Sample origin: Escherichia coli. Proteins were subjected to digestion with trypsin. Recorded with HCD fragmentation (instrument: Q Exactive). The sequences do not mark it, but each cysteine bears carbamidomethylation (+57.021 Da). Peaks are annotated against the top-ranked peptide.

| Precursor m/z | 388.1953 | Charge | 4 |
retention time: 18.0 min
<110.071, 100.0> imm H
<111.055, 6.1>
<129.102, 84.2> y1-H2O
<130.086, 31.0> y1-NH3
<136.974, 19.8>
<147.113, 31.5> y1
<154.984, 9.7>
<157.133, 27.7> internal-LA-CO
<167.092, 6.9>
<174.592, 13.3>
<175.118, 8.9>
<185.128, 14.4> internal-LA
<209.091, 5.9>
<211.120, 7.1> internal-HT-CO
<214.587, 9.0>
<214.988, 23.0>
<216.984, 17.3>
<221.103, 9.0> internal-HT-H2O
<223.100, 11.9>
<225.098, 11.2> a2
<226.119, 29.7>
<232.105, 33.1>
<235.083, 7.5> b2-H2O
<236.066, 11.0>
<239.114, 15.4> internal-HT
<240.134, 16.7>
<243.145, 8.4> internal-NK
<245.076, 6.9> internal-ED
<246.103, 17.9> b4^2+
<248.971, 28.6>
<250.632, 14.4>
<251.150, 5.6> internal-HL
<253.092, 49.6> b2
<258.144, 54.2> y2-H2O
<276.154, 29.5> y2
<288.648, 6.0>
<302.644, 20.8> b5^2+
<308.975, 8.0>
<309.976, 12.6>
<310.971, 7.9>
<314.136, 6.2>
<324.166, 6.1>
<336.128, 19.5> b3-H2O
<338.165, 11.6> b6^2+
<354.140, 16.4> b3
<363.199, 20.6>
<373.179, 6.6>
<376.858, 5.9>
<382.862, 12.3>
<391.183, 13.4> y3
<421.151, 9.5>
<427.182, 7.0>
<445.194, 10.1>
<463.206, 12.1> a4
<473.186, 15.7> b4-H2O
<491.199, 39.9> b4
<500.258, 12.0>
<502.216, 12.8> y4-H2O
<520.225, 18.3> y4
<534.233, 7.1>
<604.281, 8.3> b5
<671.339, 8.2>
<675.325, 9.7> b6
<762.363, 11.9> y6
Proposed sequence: DHTHLALNKEDEK (near certain, 99%)
Molecular formula: C65H104N20O24 | Calculated monoisotopic mass: 1548.7532 Da | Error: -0.7 ppm | Explained intensity: 64% | Backbone bonds with an ion: 10 of 12 | Protein match: Respiratory nitrate reductase 1 alpha chain (narG, P09152) | Location: 982-994 | Neutral mass: 1548.752 Da | Order taken from the database: D1-H2, N8-K9